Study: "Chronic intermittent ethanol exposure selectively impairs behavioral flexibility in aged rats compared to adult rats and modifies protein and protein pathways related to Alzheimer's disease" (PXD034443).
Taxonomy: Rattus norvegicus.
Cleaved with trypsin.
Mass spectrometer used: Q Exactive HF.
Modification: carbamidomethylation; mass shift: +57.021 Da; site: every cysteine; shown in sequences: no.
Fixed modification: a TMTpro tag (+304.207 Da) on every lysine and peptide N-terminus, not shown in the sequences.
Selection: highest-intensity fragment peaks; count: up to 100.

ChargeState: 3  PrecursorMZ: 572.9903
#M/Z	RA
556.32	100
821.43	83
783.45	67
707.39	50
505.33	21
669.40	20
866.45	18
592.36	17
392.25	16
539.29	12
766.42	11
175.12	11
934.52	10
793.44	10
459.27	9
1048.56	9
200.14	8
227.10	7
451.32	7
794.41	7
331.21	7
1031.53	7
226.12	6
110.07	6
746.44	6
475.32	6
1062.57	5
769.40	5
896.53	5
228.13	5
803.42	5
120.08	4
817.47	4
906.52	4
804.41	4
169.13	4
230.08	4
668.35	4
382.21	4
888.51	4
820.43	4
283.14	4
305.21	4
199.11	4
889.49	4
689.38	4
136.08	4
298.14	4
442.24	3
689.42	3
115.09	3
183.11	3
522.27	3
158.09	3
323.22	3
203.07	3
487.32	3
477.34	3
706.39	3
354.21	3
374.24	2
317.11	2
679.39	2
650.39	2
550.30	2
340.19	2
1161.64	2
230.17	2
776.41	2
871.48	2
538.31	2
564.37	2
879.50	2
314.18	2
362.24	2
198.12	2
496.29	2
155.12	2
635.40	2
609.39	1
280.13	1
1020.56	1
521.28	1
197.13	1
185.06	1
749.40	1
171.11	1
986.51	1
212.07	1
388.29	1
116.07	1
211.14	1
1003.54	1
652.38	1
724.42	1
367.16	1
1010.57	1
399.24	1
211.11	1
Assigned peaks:
175.12,y1
331.21,y3
459.27,y4
556.32,y5
669.40,y6
783.45,y7
896.53,y8
1010.57,y9
392.25,b1
505.33,b2
592.36,b3
707.39,b4
821.43,b5
934.52,b6
1048.56,b7
1161.64,b8
158.09,y1-NH3
314.18,y3-NH3
442.24,y4-NH3
539.29,y5-NH3
652.38,y6-NH3
766.42,y7-NH3
879.50,y8-NH3
487.32,b2-H2O
689.38,b4-H2O
803.42,b5-H2O
804.41,b5-NH3
1031.53,b7-NH3
477.34,a2
564.37,a3
793.44,a5
906.52,a6
1020.56,a7
185.06,int SD-H2O
198.12,int PQ-CO
200.14,int NI-CO
203.07,int SD
211.14,int LP
226.12,int PQ
228.13,int NI
230.08,int DN
283.14,int PQG
317.11,int SDN
382.21,int PQGV
305.21,tag ion
Matches: {"SLSDNINLPQGVR": "99%"}
Molecular formula: C67[13C]7H126N20[15N]2O24 | Intensity explained: 76% | Bonds covered: 11 of 12